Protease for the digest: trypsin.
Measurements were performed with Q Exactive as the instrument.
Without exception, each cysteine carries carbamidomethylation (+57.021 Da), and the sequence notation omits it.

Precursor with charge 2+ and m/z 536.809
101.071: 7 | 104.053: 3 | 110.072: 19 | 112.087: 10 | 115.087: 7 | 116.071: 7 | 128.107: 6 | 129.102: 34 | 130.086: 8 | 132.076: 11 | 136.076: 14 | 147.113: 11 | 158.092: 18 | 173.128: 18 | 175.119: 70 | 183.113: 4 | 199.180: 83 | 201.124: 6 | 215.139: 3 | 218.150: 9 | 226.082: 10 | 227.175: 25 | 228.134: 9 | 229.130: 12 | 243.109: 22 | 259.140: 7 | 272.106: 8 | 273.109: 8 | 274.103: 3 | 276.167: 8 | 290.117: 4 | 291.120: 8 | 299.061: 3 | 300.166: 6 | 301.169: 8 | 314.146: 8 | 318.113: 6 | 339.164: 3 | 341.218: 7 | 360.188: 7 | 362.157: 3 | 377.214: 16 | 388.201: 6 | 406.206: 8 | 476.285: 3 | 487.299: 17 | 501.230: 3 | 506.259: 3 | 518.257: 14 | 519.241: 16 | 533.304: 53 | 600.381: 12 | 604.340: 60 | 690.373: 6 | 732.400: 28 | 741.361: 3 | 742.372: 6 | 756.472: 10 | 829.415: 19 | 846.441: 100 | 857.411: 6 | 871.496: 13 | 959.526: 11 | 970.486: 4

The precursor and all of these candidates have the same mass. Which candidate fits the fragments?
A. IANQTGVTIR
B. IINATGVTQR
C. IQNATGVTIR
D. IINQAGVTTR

D.

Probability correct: 0.99
Identified fragments:
Q immonium 101.071
R-NH3 immonium 112.087
y1-NH3 158.092
int VT-CO 173.128
y1 175.119
int VT-H2O 183.113
a2 199.180
int VT 201.124
b2 227.175
int IN 228.134
int NQ 243.109
y2-NH3 259.140
y2 276.167
int NQA 314.146
b3 341.218
y3-NH3 360.188
y3 377.214
y4 476.285
y5 533.304
y6 604.340
y7 732.400
y8-NH3 829.415
y8 846.441
y9 959.526